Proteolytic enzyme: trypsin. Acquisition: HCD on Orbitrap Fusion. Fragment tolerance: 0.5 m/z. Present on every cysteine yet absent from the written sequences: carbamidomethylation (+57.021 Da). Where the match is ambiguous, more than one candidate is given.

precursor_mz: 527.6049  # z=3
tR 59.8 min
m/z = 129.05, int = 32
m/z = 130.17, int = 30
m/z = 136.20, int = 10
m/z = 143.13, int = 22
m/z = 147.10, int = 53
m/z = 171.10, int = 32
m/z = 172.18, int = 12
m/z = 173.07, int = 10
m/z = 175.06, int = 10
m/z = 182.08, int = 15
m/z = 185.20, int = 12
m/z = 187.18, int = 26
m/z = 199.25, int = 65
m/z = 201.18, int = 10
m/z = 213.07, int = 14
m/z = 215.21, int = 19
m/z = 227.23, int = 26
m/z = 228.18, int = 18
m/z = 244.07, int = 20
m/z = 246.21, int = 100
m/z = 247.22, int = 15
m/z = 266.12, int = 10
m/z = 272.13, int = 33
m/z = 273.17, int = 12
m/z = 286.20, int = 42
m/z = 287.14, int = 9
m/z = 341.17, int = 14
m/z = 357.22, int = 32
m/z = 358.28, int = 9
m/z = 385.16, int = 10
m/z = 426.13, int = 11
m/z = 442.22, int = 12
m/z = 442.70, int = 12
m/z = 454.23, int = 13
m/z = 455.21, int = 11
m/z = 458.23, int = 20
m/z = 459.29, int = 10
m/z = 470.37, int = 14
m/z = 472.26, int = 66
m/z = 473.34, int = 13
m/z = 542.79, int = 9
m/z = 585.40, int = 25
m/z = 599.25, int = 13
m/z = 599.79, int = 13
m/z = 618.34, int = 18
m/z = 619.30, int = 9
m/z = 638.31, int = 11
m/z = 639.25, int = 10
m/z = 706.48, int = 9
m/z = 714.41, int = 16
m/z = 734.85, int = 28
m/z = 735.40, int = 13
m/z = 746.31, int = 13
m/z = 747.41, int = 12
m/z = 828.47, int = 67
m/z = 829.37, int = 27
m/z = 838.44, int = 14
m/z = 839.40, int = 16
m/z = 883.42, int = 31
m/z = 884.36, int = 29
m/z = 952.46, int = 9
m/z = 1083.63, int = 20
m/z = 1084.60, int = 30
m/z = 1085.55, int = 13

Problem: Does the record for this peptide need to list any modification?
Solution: No.

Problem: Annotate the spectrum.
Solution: 147.10: y1; 246.21: y2; 458.23: y4; 618.34: y5; 746.31: y6; 883.42: y7; 442.70: y7^2; 1083.63: y9; 734.85: y13^2; 171.10: b2; 286.20: b3; 385.16: b4; 585.40: b6; 129.05: y1-H2O; 143.13: a2; 357.22: a4; 619.30: y5 13C

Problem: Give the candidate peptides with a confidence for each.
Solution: LGDVISIHQCPDVK (prob. 0.99)

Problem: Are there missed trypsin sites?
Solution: There are none.

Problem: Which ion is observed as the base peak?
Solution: mz=246.21; ion=y2; description=the last 2 residues (VK), charge 1+

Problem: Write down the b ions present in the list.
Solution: b2, b3, b4 and b6.